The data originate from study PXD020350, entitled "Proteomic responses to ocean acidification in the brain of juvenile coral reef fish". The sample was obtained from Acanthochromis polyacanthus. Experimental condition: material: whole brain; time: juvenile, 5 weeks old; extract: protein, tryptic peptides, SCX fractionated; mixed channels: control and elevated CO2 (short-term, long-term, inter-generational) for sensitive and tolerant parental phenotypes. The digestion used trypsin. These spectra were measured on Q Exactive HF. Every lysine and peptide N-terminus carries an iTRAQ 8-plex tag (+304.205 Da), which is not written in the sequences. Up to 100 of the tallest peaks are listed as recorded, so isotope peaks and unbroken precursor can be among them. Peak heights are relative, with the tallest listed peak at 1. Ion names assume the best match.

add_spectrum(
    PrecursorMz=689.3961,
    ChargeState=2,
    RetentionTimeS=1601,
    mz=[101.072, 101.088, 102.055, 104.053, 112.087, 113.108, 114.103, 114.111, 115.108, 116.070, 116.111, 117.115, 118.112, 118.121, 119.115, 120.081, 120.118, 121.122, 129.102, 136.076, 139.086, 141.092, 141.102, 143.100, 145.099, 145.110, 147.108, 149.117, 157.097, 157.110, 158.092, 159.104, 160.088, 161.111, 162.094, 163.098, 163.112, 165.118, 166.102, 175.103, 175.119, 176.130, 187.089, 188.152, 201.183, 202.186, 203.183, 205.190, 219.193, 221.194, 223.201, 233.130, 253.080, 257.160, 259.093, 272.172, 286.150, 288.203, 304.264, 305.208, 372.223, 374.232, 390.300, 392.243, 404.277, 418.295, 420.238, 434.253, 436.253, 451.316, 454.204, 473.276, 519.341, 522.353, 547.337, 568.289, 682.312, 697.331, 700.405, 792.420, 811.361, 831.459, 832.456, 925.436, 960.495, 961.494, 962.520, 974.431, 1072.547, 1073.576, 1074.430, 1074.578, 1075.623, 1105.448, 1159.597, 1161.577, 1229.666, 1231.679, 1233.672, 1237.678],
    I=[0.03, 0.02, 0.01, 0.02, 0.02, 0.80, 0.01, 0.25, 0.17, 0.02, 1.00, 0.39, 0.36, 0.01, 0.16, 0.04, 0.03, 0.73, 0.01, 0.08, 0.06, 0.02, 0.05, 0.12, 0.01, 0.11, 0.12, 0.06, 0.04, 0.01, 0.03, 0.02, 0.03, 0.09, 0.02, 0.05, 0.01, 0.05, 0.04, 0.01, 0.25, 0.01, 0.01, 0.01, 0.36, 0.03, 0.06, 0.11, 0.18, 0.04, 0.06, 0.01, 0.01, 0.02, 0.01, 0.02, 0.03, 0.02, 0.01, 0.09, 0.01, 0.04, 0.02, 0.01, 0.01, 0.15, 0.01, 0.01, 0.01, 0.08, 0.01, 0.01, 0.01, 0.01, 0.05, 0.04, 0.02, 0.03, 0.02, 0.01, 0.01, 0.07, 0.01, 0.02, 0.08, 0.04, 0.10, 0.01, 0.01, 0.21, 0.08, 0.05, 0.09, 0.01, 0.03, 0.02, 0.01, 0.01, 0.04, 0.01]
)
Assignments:
101.072,imm Q
102.055,imm E
104.053,imm M
112.087,imm R-NH3
113.108,reporter ion
114.103,reporter ion
114.111,reporter ion
115.108,reporter ion
116.111,reporter ion
117.115,reporter ion
118.112,reporter ion
118.121,reporter ion
119.115,reporter ion
120.118,reporter ion
121.122,reporter ion
157.110,y1-H2O
158.092,y1-NH3
175.119,y1
286.150,y2-NH3
390.300,a1
418.295,b1
473.276,y4
519.341,a2
547.337,b2
700.405,y6
792.420,b4
831.459,y7
832.456,y7 isotope
960.495,y8
961.494,y8 isotope
962.520,b6
1075.623,b7
Candidate: LEMNLGLQR (0.99)
Modifications: only the fixed ones; Elemental formula: C52[13C]7H104N17[15N]O17S; Backbone bonds with an ion: 8 of 8; Observed mass: 1376.778 Da; Residues whose order the peaks leave open: none